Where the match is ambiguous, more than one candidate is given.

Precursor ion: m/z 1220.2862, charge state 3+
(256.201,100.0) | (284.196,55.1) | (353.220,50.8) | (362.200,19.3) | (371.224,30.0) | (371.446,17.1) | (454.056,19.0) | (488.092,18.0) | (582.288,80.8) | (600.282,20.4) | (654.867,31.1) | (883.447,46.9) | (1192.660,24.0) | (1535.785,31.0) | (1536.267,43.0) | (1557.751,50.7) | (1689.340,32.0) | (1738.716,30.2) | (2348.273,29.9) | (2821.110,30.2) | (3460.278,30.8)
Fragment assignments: 256.201 a2, 582.288 y6, 284.196 b2, 353.220 b3-H2O, 883.447 y9, 1535.785 b15, 371.224 b3, 362.200 y4
ID: [+57.0215]-IISMSPPSSGGTHLIQILNVMENADLSTLGYGASK, 0.40; else other, 0.60
Precursor neutral mass: 3657.837 Da

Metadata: Conditions of this sample: organism: Helicobacter pylori. Digest: trypsin.